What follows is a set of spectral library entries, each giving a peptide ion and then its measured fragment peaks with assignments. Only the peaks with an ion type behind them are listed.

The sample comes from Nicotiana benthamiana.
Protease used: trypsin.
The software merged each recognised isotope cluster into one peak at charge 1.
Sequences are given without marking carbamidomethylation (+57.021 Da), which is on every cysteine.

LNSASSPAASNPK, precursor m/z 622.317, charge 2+
129.102 : 66 [y1-H2O]
147.113 : 39 [y1]
159.076 : 62 [internal-SA]
200.139 : 81 [a2]
202.082 : 122 [internal-NS]
211.108 : 172 [b2-NH3]
228.134 : 490 [b2]
244.166 : 132 [y2]
255.109 : 46 [internal-NSA-H2O]
273.119 : 51 [internal-NSA]
297.156 : 231 [b3-H2O]
298.139 : 39 [b3-NH3]
315.166 : 189 [b3]
341.182 : 167 [y3-NH3]
358.208 : 92 [y3]
368.193 : 66 [b4-H2O]
369.177 : 36 [b4-NH3]
441.210 : 52 [internal-PAASN]
445.240 : 108 [y4]
499.748 : 42 [y11-H2O++]
516.277 : 67 [y5]
587.314 : 41 [y6]
684.368 : 1000 [y7]
771.400 : 370 [y8]
858.432 : 759 [y9]
929.469 : 303 [y10]
1016.501 : 638 [y11]
1130.543 : 42 [y12]
Estimated probability: 99%

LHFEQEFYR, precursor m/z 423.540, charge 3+
101.071 : 104 [imm. Q]
102.055 : 304 [imm. E]
110.072 : 140 [imm. H]
120.081 : 982 [imm. F]
136.076 : 299 [imm. Y]
158.093 : 73 [y1-NH3]
175.119 : 537 [y1]
223.155 : 72 [a2]
251.150 : 746 [b2]
277.118 : 61 [internal-FE]
285.135 : 74 [internal-HF]
321.156 : 131 [y2-NH3]
338.182 : 1000 [y2]
398.219 : 444 [b3]
485.251 : 927 [y3]
527.262 : 219 [b4]
596.283 : 152 [y4-H2O]
614.294 : 365 [y4]
655.320 : 123 [b5]
784.362 : 72 [b6]
Estimated probability: 99%